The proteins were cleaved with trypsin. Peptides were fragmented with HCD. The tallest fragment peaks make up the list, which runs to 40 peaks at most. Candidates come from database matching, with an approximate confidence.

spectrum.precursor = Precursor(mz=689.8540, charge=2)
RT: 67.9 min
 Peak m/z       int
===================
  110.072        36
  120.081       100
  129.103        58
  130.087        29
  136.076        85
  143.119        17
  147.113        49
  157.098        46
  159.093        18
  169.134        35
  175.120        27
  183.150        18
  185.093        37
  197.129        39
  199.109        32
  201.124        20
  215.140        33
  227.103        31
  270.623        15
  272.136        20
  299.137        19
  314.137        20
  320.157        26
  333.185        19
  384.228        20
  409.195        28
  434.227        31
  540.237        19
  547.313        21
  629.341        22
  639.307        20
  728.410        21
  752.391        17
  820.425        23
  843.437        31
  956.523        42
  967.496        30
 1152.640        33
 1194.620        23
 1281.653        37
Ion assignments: 120.08 (imm F) | 129.10 (y1-H2O) | 130.09 (y1-NH3) | 147.11 (y1) | 157.10 (a2) | 159.09 (imm W) | 185.09 (b2) | 299.14 (b4) | 434.23 (y4) | 547.31 (y5) | 820.43 (y7) | 967.50 (y8) | 1194.62 (y11) | 1281.65 (y12)
Proposed peptide: PSGGLFSWLTGEK
Confidence in the match: likely, 75%
Alternatives: PSGGIFSWLTGEK (unlikely, 25%)
Observed mass: 1377.693 Da